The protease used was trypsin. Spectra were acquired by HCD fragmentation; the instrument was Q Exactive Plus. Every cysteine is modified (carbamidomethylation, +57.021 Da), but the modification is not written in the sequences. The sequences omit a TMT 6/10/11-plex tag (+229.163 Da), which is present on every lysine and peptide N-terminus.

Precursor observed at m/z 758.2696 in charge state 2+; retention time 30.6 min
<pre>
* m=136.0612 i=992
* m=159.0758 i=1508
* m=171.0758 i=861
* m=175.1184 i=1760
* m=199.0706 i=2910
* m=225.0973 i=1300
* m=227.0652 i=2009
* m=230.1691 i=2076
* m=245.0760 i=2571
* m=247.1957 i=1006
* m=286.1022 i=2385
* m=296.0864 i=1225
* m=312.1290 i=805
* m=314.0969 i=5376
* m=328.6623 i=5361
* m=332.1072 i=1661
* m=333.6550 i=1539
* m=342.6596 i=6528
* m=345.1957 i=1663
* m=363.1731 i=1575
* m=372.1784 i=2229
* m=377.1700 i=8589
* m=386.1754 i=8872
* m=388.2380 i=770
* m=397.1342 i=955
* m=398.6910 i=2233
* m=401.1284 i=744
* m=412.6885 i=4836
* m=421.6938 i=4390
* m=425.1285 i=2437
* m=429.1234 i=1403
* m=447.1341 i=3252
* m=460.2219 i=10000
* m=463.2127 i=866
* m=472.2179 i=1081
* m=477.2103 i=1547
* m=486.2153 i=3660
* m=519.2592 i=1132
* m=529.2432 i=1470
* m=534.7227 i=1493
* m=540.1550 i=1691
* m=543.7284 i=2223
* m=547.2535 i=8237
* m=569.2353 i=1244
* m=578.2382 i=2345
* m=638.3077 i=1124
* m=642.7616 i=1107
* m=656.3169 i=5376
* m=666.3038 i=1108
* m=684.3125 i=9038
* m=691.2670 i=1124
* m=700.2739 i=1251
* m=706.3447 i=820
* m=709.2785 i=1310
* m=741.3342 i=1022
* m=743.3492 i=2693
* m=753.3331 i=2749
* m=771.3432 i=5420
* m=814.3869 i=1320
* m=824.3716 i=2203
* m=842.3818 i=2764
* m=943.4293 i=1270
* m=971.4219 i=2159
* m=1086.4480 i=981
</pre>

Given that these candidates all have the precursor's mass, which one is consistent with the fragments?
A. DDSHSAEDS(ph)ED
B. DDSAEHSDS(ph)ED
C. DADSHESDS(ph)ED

Answer: A
Number of matched b and y ions: 12 for A, 7 for B and 5 for C.

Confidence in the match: confident, 99%
Marked peaks: b2+ = 460.22; b4+ = 684.31; b5++ = 386.18; b5-H2O++ = 377.17; b3+ = 547.25; b5+ = 771.34; a4+ = 656.32; b6-H2O++ = 412.69; b6++ = 421.69; b7++ = 486.22; y4-H3PO4+ = 447.13; b6+ = 842.38; b5-H2O+ = 753.33; a5+ = 743.35; y2-H2O+ = 245.08; b9-H3PO4++ = 578.24; b8++ = 543.73; b6-H2O+ = 824.37; b7+ = 971.42; tag ion = 230.17; b1+ = 345.20; y3-H3PO4+ = 332.11; b7-H2O++ = 477.21; internal SA = 159.08; b8-H2O++ = 534.72; b3-H2O+ = 529.24; a6+ = 814.39; precursor-H3PO4++ = 709.28; internal SH = 225.10; a7+ = 943.43; a3+ = 519.26; b4-H2O+ = 666.30; b10-H3PO4++ = 642.76; b8+ = 1086.45; internal SHS = 312.13